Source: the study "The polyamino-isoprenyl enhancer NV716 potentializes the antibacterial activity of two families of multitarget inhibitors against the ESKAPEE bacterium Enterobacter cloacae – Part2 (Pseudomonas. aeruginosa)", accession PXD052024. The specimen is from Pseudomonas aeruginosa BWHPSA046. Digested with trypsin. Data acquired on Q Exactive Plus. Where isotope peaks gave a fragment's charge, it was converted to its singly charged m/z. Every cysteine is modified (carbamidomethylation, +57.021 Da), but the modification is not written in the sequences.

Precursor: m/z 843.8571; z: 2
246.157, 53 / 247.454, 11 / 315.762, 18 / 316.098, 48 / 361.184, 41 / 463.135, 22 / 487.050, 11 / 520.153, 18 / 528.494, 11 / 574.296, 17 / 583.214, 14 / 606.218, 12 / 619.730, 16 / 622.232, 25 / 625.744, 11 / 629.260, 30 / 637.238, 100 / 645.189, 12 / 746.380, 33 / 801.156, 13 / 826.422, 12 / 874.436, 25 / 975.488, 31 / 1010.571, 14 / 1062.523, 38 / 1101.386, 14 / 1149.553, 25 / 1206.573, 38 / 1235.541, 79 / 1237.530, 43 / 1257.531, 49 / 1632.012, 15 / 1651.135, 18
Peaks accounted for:
246.157  y2
316.098  b3-H2O
361.184  y3
463.135  b4-H2O
520.153  b5-H2O
574.296  y5
746.380  y7
874.436  y8
975.488  y9
1062.523  y10
1149.553  y11
1206.573  y12
Best candidate: EGM[Oxidation]M[Oxidation]GSSTQATNVDAR, 99%
Modifications: oxidation on M3 and oxidation on M4
Formula: C63H107N21O29S2
Precursor neutral mass: 1685.700 Da